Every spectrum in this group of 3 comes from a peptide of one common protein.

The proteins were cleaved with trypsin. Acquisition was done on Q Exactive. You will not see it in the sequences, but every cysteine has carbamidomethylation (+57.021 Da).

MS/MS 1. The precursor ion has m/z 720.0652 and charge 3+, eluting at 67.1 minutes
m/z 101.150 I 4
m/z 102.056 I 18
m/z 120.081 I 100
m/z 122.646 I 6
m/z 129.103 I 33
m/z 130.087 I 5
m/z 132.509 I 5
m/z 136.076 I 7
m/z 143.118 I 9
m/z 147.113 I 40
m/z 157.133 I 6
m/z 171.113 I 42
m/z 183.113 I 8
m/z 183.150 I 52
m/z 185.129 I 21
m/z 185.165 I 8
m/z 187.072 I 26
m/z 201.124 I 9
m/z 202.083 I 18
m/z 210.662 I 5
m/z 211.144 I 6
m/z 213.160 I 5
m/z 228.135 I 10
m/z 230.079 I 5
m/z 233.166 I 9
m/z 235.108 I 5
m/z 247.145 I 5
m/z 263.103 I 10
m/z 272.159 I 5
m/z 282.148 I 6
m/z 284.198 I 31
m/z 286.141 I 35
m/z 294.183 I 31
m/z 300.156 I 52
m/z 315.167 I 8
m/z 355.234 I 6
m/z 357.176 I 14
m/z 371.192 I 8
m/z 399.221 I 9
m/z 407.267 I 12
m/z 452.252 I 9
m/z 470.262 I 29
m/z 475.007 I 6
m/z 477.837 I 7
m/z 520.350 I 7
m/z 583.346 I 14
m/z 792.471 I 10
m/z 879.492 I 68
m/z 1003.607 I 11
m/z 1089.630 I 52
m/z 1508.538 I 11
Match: LGEVALVADNSPISNTGILFK
Assignment confidence: very strong, 99%
Other possibilities: n/a
Identified fragments:
Imm-E	102.056
Imm-F	120.081
y1-H2O	129.103
y1-NH3	130.087
a2	143.118
y1	147.113
AL-CO internal	157.133
b2	171.113
IS-H2O internal	183.113
PI-CO internal	183.150
AL internal	185.129
LV-CO internal	185.165
GE internal	187.072
IS internal	201.124
NS internal	202.083
PI internal	211.144
LV internal	213.160
DN internal	230.079
a3	272.159
b3-H2O	282.148
VAL internal	284.198
GEV internal	286.141
y2	294.183
b3	300.156
ISN internal	315.167
ALVA internal	355.234
GEVA internal	357.176
b4	399.221
y3	407.267
b5-H2O	452.252
b5	470.262
y4	520.350
b6	583.346
y7	792.471
y8	879.492
y10	1089.630

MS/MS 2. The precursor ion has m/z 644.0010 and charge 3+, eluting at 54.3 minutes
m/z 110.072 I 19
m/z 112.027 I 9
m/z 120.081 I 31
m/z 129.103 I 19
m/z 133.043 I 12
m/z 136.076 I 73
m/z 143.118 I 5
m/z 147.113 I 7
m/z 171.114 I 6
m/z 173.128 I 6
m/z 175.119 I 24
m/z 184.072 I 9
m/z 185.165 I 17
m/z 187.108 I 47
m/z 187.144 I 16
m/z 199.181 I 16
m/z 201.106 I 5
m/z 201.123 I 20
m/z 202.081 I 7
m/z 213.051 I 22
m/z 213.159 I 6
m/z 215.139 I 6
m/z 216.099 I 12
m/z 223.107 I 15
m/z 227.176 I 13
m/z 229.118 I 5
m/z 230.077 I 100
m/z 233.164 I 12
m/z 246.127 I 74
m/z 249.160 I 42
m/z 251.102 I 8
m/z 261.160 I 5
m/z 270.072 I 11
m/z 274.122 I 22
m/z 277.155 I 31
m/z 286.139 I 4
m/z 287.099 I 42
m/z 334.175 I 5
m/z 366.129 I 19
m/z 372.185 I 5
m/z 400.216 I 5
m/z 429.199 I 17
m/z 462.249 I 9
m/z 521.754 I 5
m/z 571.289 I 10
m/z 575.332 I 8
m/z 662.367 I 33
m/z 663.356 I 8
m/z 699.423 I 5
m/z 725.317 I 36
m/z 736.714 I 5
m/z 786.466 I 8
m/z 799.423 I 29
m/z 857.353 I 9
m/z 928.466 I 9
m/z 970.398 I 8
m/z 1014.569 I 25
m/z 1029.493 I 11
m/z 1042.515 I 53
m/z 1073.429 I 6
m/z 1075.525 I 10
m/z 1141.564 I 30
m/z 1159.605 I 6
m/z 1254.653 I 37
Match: NDGIYILVNEHSIGMVR
Assignment confidence: very strong, 99%
Other possibilities: n/a
Identified fragments:
Imm-H	110.072
Imm-Y	136.076
GI-CO internal	143.118
GI internal	171.114
SI-CO internal	173.128
y1	175.119
LV-CO internal	185.165
IL-CO internal	199.181
SI internal	201.123
a2	202.081
b2-NH3	213.051
LV internal	213.159
IL internal	227.176
b2	230.077
IY-CO internal	249.160
b3-NH3	270.072
IY internal	277.155
DGI internal	286.139
b3	287.099
GIY internal	334.175
y7^2	400.216
y4	462.249
y9^2	521.754
y10^2	571.289
y5	575.332
y6	662.367
y7	799.423
y8	928.466
y9	1042.515
y10	1141.564
y11	1254.653

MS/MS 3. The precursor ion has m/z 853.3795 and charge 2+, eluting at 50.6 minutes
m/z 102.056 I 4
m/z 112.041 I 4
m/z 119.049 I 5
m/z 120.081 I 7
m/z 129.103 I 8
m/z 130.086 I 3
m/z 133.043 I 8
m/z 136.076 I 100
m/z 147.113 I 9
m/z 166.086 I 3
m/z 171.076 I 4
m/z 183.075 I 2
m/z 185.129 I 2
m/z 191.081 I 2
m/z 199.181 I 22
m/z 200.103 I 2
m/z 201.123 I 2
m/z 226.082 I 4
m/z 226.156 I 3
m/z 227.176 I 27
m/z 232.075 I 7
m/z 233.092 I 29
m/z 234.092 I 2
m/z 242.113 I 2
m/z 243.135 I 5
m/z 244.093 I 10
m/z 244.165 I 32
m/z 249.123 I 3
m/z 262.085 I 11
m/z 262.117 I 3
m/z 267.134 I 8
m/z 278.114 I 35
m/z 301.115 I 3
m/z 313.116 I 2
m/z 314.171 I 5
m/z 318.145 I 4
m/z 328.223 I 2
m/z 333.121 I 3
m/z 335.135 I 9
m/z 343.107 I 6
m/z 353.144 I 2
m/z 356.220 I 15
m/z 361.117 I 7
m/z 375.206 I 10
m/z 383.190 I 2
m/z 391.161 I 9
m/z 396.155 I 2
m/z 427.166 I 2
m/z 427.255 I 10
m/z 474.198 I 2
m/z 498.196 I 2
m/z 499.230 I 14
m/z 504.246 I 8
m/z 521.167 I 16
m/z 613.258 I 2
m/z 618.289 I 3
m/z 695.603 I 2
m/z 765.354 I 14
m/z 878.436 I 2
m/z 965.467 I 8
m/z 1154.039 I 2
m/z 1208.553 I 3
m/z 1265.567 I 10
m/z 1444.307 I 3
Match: YNYGNESIFNEMPK
Assignment confidence: very strong, 99%
Other possibilities: n/a
Identified fragments:
Imm-E	102.056
Imm-F	120.081
y1-H2O	129.103
y1-NH3	130.086
Imm-Y	136.076
y1	147.113
SI internal	201.123
NE-H2O internal	226.082
NE internal	244.093
y2	244.165
FN internal	262.117
b2	278.114
GNE internal	301.115
NYG internal	335.135
y3	375.206
FNE internal	391.161
b4	498.196
y4	504.246
y5	618.289
y6	765.354
y7	878.436
y8	965.467
y10	1208.553
y11	1265.567

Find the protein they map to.
Aminopeptidase (TPE_0456, S5ZK53, Treponema pedis).

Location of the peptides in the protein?
NDGIYILVNEHSIGMVR (24-40), YNYGNESIFNEMPK (68-81), LGEVALVADNSPISNTGILFK (313-333).

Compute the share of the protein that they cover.
13% of the protein: 52 of 409 residues.